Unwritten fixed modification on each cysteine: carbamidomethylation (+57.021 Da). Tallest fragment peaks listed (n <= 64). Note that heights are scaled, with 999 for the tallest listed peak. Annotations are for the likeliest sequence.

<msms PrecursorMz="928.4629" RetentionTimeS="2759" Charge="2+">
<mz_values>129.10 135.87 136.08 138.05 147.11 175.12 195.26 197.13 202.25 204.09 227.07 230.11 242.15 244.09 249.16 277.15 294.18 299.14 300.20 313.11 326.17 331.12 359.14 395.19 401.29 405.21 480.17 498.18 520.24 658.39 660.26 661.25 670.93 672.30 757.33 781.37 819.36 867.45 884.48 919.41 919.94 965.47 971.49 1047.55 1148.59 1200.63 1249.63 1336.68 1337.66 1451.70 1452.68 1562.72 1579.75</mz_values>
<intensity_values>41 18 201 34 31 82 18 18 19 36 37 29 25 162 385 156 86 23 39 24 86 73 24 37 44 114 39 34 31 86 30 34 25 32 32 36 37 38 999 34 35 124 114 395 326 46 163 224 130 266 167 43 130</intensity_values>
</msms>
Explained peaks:
136.08  Imm-Y
175.12  y1
242.15  int IQ
244.09  int QD
249.16  a2
277.15  b2
401.29  y3
405.21  b3
520.24  b4
658.39  y5
781.37  y13-18^2+
867.45  y7-17
884.48  y7
919.94  prec-17^2+
1047.55  y8
1148.59  y9
1249.63  y10
1336.68  y11
1451.70  y12
1562.72  y13-17
1579.75  y13
Leading candidate: YIQDSTTYPEQELLR (99%)
Elemental formula: C82H126N20O29 | Precursor mass error: +6.1 ppm | Share of listed intensity explained: 72% | Bonds covered: 10 of 14 | From protein: Small G protein signaling modulator 1 (Sgsm1, Q8BPQ7) | Order taken from the database: Y1-I2, P9-E10, Q11-E12

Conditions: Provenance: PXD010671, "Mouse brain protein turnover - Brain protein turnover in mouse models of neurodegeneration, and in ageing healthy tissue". Source organism: Mus musculus. The sample: medium: heavy lysine (13C6-lysine) diet. Proteolysis: trypsin. Tandem mass spectra were obtained on Q Exactive by means of HCD fragmentation.